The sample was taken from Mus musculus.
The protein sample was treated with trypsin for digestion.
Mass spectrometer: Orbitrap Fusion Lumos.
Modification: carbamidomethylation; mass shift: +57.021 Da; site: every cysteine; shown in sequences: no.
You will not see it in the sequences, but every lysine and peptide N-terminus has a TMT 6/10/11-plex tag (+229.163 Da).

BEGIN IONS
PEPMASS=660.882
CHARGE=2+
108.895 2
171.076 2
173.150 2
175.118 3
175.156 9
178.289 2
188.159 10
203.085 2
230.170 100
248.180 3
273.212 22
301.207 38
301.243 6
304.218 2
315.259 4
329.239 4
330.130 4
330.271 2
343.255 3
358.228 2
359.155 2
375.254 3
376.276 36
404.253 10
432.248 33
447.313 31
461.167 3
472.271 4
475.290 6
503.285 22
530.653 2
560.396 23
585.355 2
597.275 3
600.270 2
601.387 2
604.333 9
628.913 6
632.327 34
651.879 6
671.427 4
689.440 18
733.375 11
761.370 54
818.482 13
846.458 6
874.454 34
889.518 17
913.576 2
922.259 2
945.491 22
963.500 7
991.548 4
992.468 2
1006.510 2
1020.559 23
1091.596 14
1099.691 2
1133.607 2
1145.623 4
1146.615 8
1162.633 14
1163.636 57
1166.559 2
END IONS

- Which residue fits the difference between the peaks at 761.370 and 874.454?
  The gap amounts to 113.084; the matching residue is leucine or isoleucine (L/I) at residue mass 113.084.

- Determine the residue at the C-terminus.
  Lysine (K).

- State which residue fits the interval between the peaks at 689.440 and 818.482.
  Observed 129.042, residue mass 129.043, matched to glutamate (E).

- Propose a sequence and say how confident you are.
  AMAEELAK
Match probability: 99%

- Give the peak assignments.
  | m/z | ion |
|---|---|
| 203.085 | internal-MA |
| 230.170 | intact tag |
| 273.212 | a(1) |
| 301.207 | b(1) |
| 330.130 | internal-AEE |
| 376.276 | y(1) |
| 404.253 | a(2) |
| 432.248 | b(2) |
| 447.313 | y(2) |
| 461.167 | internal-MAEE |
| 475.290 | a(3) |
| 503.285 | b(3) |
| 560.396 | y(3) |
| 604.333 | a(4) |
| 632.327 | b(4) |
| 651.879 | precursor-H2O 2+ |
| 671.427 | y(4)-H2O |
| 689.440 | y(4) |
| 733.375 | a(5) |
| 761.370 | b(5) |
| 818.482 | y(5) |
| 846.458 | a(6) |
| 874.454 | b(6) |
| 889.518 | y(6) |
| 945.491 | b(7) |
| 1020.559 | y(7) |

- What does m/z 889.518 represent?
  The ion y(6) accounts for m/z 889.518: the last 6 residues (AEELAK), charge 1+.

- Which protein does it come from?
  FAST kinase domain-containing protein 4 (Tbrg4, Q91YM4), residues 623 to 630.